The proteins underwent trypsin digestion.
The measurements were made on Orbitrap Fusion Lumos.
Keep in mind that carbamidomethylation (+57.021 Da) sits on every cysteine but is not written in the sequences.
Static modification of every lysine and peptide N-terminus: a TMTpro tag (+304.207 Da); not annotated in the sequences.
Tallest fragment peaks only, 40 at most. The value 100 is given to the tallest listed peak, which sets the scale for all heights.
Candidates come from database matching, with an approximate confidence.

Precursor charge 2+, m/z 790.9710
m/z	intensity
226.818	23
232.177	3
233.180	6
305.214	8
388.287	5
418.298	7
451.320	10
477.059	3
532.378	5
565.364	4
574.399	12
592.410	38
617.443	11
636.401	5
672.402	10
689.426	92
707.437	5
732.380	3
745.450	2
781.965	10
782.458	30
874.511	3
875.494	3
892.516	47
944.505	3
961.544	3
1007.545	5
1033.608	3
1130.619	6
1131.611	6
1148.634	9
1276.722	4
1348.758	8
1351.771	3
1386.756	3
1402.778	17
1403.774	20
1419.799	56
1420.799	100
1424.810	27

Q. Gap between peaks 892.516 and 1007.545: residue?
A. Measured gap 115.029 versus residue mass 115.027: a match to asparagine (N) with deamidation.

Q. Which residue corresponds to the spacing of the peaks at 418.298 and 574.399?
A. Taking the difference yields 156.101, in agreement with arginine (R), residue mass 156.101.

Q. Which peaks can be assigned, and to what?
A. y1 +K = 451.320 | y2 +N = 565.364 | y3 +A = 636.401 | y4 +A = 707.437 | y6 +GQ = 892.516 | y7 +N[Deamidated] = 1007.545 | b1 +I = 418.298 | b2 +R = 574.399 | b3 +N[Deamidated] = 689.426 | b5 +GQ = 874.511 | b8 +AAN = 1130.619 | y6-NH3 = 875.494 | b3-NH3 = 672.402 | prec-H2O²⁺ = 781.965 | prec-NH3²⁺ = 782.458 | cleaved tag = 305.214

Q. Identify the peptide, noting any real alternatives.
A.
1. IRN[Deamidated]GQAANK	99%

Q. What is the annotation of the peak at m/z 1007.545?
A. The peak at m/z 1007.545 is the ion y7, which here means the last 7 residues (NGQAANK), charge 1+.

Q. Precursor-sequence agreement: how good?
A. The deviation from the calculated m/z of 790.9718 is -1.1 ppm.